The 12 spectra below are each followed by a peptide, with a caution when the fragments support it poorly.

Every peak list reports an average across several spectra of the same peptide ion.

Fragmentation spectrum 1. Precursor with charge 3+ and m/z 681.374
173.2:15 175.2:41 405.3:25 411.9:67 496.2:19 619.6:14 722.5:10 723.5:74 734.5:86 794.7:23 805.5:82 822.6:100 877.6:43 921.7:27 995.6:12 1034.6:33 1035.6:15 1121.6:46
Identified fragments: y_1 (175.2) | y_3 (405.3) | y_6 (734.5) | y_7 (805.5) | y_10 (1034.6) | y_11 (1121.6) | b_7 (723.5) | b_8 (822.6) | b_8(2+) (411.9) | b_9 (921.7) | b_13(2+) (619.6) | a_8 (794.7) | b_10-H2O(2+) or b_10-NH3(2+) (496.2) | y_10+i (1035.6)
Assignment: LGRVPTVVVSSAAAAEEVMR
Match probability: 0.90
Molecular formula: C87H152N26O28S

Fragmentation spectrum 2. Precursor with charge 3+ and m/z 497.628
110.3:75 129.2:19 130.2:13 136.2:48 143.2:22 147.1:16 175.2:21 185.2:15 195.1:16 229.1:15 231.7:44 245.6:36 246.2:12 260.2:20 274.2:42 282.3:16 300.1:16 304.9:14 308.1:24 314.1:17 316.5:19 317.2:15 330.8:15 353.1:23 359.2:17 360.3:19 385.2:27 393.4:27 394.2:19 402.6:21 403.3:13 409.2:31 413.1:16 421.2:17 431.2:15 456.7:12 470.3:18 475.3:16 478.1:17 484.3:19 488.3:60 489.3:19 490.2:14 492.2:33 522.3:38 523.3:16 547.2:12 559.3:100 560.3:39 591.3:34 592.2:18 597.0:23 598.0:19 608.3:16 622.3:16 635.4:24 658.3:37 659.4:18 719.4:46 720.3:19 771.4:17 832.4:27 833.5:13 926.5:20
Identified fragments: y_1 (147.1) | y_2 (260.2) | y_5 (431.2) | y_6 (488.3) | y_7 (559.3) | y_8 (658.3) | y_9 (771.4) | b_3 (308.1) | b_4 (421.2) | b_5 (492.2) | b_6 (591.3) | y_3-NH3 (300.1) | y_6+i (489.3) | y_7+i (560.3) | y_8+i (659.4)
Assignment: LGHLAVQ(+0.98)LVAGGGGIK
Match probability: 0.99
Molecular formula: C67H115N19O19

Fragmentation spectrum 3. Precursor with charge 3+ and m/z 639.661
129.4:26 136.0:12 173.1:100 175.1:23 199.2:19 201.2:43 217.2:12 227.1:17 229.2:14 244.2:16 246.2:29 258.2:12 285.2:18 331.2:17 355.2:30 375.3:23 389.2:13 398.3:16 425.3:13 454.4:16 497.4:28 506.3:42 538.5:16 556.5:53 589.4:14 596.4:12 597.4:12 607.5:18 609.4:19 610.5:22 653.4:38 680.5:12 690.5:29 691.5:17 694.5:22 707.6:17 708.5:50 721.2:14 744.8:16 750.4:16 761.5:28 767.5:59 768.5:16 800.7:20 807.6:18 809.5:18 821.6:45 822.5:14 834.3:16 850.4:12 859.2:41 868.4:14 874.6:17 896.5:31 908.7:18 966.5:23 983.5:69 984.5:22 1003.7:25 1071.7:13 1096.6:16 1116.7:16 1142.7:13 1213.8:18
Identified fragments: y_2 (246.2) | y_3 (375.3) | y_4 (506.3) | y_5 (653.4) | y_6 (767.5) | y_7 (896.5) | y_8 (983.5) | y_9 (1096.6) | b_5 (609.4) | b_6 (708.5) | b_7 (821.6) | y_2-NH3 (229.2) | y_6-NH3 (750.4) | y_8-NH3 (966.5) | b_3-H2O (331.2) | b_6-H2O (690.5) | b_9-H2O (1003.7) | a_6 (680.5) | y_1 or b_3(2+) (175.1) | y_6+i (768.5) | b_7+i (822.5) | y_8+i (984.5)
Assignment: NPHFLVLLSENFMEAR
Match probability: 0.99
Molecular formula: C87H133N23O24S

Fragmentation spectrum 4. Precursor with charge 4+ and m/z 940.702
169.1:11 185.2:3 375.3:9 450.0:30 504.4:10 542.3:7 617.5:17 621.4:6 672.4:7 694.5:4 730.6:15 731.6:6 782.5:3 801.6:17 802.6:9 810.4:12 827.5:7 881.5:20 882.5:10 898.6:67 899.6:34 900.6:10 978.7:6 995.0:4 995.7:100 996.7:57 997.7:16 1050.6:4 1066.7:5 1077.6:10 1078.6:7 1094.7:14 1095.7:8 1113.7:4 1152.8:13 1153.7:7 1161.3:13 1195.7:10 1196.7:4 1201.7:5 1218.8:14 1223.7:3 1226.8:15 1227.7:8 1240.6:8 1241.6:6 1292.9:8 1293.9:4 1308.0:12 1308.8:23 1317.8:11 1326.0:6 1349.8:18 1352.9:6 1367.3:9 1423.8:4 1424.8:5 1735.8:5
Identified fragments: y_3 (375.3) | y_4 (504.4) | y_5 (617.5) | y_6 (730.6) | y_7 (801.6) | y_8 (898.6) | y_9 (995.7) | y_10 (1094.7) | y_12 (1292.9) | b_7 (827.5) | b_20(2+) (1161.3) | b_5-NH3 (542.3) | b_6-H2O (672.4) | b_7-NH3 (810.4) | b_8-NH3 (881.5) | b_10-NH3 (1077.6) | b_11-NH3 (1240.6) | b_8(2+) or y_8(2+) (450.0) | y_11 or b_32(3+) (1195.7) | y_6+i (731.6) | y_7+i (802.6) | b_8-NH3+i (882.5) | y_8+i (899.6) | y_9+i (996.7) | b_10-NH3+i (1078.6) | y_10+i (1095.7) | b_11-NH3+i (1241.6) | y_12+i (1293.9)
Assignment: QVMEAMHAPVYFETYDVHGDM(+15.99)PTVPPAIIESIR
Match probability: 0.85
Molecular formula: C168H255N41O51S3

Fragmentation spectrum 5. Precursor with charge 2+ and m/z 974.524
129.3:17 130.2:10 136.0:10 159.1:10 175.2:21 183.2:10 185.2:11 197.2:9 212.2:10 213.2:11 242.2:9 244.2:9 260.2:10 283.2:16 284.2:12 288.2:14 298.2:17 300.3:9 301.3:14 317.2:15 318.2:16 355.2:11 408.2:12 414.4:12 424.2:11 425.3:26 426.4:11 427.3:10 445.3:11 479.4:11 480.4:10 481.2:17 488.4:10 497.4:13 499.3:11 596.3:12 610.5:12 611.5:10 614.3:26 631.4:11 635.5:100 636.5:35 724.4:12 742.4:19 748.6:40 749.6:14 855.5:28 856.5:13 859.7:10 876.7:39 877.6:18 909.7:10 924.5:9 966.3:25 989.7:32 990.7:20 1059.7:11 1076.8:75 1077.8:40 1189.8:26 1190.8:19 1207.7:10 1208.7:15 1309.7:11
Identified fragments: y_1 (175.2) | y_2 (288.2) | y_3 (425.3) | y_5 (635.5) | y_6 (748.6) | y_7 (876.7) | y_8 (989.7) | y_9 (1076.8) | y_10 (1189.8) | b_6 (631.4) | y_9-NH3 (1059.7) | b_2-NH3 (298.2) | b_3-NH3 (355.2) | b_5-NH3 (499.3) | b_6-NH3 (614.3) | b_7-NH3 (742.4) | b_8-NH3 (855.5) | a_5 (488.4) | imm. W (159.1) | y_5+i (636.5) | y_6+i (749.6) | b_8-NH3+i (856.5) | y_7+i (877.6) | y_8+i (990.7) | y_9+i (1077.8) | y_10+i (1190.8)
Assignment: QWGSGDQLSLQLPIHLR
Match probability: 0.99
Molecular formula: C87H138N26O25

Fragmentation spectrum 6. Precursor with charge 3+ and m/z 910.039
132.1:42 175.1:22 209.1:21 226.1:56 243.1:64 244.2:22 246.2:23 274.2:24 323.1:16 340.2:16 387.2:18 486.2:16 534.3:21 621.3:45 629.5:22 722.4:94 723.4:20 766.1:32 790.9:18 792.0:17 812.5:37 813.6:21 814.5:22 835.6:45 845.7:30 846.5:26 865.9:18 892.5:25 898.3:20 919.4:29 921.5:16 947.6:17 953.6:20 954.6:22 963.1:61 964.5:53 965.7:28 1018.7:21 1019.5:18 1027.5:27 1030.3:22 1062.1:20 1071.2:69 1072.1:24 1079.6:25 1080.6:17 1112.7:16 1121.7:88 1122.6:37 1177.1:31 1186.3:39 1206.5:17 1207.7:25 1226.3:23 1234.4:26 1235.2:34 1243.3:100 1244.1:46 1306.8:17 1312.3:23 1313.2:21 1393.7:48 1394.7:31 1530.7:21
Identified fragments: y_1 (175.1) | y_5 (534.3) | y_6 (621.3) | y_7 (722.4) | y_8 (835.6) | y_9 (964.5) | y_10 (1079.6) | y_11 (1207.7) | y_13 (1393.7) | y_14 (1530.7) | y_14(2+) (766.1) | y_15(2+) (845.7) | y_16(2+) (919.4) | y_17(2+) (963.1) | y_18(2+) (1027.5) | y_19(2+) (1071.2) | y_20(2+) (1121.7) | y_21(2+) (1186.3) | y_22(2+) (1243.3) | b_2 (243.1) | b_16(2+) (947.6) | y_18-H2O(2+) (1018.7) | y_19-H2O(2+) (1062.1) | y_20-H2O(2+) (1112.7) | b_2-NH3 (226.1) | b_3-H2O (340.2) | y_7+i (723.4) | y_9+i (965.7) | y_10+i (1080.6) | y_13+i (1394.7)
Assignment: NQN(+0.98)ETSESFC(+57.02)HGEQDEITSSNGTR
Match probability: 0.95
Molecular formula: C106H162N34O49S

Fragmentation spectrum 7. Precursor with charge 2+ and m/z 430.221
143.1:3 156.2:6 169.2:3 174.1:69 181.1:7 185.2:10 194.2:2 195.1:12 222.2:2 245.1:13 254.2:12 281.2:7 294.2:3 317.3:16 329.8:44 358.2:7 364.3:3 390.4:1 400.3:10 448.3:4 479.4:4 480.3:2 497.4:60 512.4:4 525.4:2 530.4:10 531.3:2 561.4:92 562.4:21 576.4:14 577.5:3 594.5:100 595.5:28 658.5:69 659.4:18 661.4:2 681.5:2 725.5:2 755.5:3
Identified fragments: y_3 (317.3) | y_5 (561.4) | y_6 (658.5) | y_6(2+) (329.8) | b_2-NH3 (185.2) | b_5-H2O (525.4) | a_2 (174.1) | y_5+i (562.4) | y_6+i (659.4)
Assignment: NSPPM(+15.99)LGK
Match probability: 0.90
Molecular formula: C36H62N10O12S

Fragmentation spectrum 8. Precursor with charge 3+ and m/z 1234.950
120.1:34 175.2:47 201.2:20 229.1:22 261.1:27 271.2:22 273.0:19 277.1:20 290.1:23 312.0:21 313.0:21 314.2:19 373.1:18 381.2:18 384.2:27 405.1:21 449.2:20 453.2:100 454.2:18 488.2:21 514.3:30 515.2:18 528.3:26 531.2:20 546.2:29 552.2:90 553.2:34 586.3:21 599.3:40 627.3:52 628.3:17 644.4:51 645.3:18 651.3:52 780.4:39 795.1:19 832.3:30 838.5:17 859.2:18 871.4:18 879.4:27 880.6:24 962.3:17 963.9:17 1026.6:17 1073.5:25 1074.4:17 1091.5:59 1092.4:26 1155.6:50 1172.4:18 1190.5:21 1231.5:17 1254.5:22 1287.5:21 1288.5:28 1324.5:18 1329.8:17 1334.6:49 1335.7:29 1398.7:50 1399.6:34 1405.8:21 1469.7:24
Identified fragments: y_1 (175.2) | y_2 (290.1) | y_3 (453.2) | y_4 (552.2) | y_5 (651.3) | y_6 (780.4) | y_7 (879.4) | y_8 (1026.6) | y_9 (1155.6) | y_10 (1254.5) | y_12 (1398.7) | y_13 (1469.7) | b_2 (261.1) | b_5 (531.2) | b_6 (644.4) | b_15(2+) (795.1) | b_17(2+) (859.2) | y_2-NH3 (273.0) | y_11-NH3 (1324.5) | b_6-NH3 (627.3) | b_8-NH3 (871.4) | imm. F (120.1) | y_3+i (454.2) | y_4+i (553.2) | b_6-NH3+i (628.3) | b_6+i (645.3) | y_12+i (1399.6)
Assignment: LFVGNLPFSVDSAQLAGLFEQAGSVEM(+15.99)VEVVYDR
Match probability: 0.90
Molecular formula: C167H256N40O53S

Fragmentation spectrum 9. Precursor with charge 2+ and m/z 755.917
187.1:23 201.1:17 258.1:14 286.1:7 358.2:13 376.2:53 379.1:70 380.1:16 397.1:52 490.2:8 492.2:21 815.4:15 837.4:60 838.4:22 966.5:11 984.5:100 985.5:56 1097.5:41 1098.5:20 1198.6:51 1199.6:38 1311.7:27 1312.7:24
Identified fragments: y_4 (376.2) | y_8 (837.4) | y_9 (984.5) | y_10 (1097.5) | y_11 (1198.6) | y_12 (1311.7) | y_4-H2O (358.2) | y_9-H2O (966.5) | b_4-NH3 (397.1) | y_8+i (838.4) | y_9+i (985.5) | y_10+i (1098.5) | y_11+i (1199.6) | y_12+i (1312.7)
Assignment: QALTLFSNFLAGTK
Match probability: 0.90
Molecular formula: C70H111N17O20

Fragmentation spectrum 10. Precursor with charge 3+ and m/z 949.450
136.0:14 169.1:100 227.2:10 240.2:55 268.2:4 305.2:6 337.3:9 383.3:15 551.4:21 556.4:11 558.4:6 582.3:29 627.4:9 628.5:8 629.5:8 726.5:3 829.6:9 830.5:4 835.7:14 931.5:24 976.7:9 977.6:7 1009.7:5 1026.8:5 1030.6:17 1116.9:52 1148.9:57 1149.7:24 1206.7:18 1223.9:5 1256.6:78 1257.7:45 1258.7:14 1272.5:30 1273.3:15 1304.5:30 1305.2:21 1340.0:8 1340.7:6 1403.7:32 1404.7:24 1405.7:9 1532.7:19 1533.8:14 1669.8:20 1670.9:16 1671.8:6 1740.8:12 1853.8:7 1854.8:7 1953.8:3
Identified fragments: y_4 (582.3) | y_7 (931.5) | y_8 (1030.6) | y_10 (1256.6) | y_11 (1403.7) | y_12 (1532.7) | y_13 (1669.8) | y_14 (1740.8) | y_15 (1853.8) | y_17(2+) (1026.8) | y_19(2+) (1148.9) | y_22(2+) (1304.5) | y_23(2+) (1340.0) | b_2 (169.1) | b_3 (240.2) | b_4 (337.3) | b_6 (551.4) | b_23(2+) (1272.5) | y_13(2+) or b_16-H2O(2+) (835.7) | imm. Y (136.0) | y_10+i (1257.7) | y_11+i (1404.7) | y_12+i (1533.8) | y_13+i (1670.9) | y_15+i (1854.8)
Assignment: PAAPVDPM(+15.99)VVLAHEFPEVSFDYDER
Match probability: 0.99
Molecular formula: C129H188N30O41S

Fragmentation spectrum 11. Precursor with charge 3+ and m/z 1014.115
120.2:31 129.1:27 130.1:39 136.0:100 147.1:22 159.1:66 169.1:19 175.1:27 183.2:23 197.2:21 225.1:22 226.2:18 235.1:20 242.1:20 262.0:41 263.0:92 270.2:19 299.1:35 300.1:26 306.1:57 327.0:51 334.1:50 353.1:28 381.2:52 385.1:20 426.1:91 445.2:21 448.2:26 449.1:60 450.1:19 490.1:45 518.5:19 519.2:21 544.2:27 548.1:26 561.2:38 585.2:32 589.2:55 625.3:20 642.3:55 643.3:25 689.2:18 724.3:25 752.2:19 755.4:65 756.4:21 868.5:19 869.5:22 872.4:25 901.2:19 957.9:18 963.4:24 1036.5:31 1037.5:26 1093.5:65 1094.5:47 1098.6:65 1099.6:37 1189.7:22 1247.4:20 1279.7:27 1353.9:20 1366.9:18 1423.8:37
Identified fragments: y_1 (147.1) | y_2 (262.0) | y_4 (448.2) | y_5 (585.2) | y_6 (642.3) | y_7 (755.4) | y_8 (868.5) | y_10 (1036.5) | y_10(2+) (519.2) | y_11 (1093.5) | y_12 (1279.7) | y_14 (1423.8) | y_17(2+) (901.2) | y_18(2+) (957.9) | y_22(2+) (1189.7) | y_23(2+) (1247.4) | b_2 (334.1) | b_3 (449.1) | b_4 (548.1) | y_1-H2O (129.1) | y_1-NH3 (130.1) | y_6-NH3 (625.3) | b_15-H2O(2+) (872.4) | a_1 (120.2) | a_2 (306.1) | imm. Y (136.0) | imm. W (159.1) | b_3+i (450.1) | y_6+i (643.3) | y_7+i (756.4) | y_10+i (1037.5) | y_11+i (1094.5)
Assignment: M(+15.99)WDVDGN(+0.98)EYIDYVGSWGPAIIGHADDK
Match probability: 0.80
Next best: MW(+15.99)DVDGN(+0.98)EYIDYVGSWGPAIIGHADDK - 0.20

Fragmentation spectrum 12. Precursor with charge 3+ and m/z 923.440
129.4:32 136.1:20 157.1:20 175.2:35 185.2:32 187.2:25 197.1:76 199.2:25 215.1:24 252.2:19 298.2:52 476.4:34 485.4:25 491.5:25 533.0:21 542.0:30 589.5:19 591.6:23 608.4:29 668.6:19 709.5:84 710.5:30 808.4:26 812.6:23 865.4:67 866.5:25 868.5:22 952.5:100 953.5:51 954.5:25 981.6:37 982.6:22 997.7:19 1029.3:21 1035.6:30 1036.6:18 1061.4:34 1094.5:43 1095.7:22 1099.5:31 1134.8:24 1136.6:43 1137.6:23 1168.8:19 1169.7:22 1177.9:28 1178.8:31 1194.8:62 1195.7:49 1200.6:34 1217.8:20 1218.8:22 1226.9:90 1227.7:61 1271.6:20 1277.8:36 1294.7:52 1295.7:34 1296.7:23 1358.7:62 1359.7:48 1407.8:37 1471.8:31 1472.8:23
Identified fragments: y_1 (175.2) | y_4 (608.4) | y_5 (709.5) | y_6 (808.4) | y_7 (865.4) | y_8 (952.5) | y_9 (1099.5) | y_10 (1200.6) | y_11 (1271.6) | y_12 (1358.7) | y_13 (1471.8) | y_19(2+) (1061.4) | y_21(2+) (1178.8) | y_23(2+) (1277.8) | b_2 (215.1) | y_1-H2O (157.1) | y_21-H2O(2+) (1169.7) | b_3-H2O (298.2) | a_2 (187.2) | y_5+i (710.5) | y_7+i (866.5) | y_8+i (953.5) | y_12+i (1359.7) | y_13+i (1472.8)
Assignment: LTTPSFGDLN(+0.98)HLISATM(+15.99)SGVTC(+57.02)C(+57.02)LR
Match probability: 0.99
Molecular formula: C116H190N32O40S3

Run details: The sample was taken from Zea mays. These are HCD spectra. Fragments were measured at unit resolution, so match them within 0.5 m/z.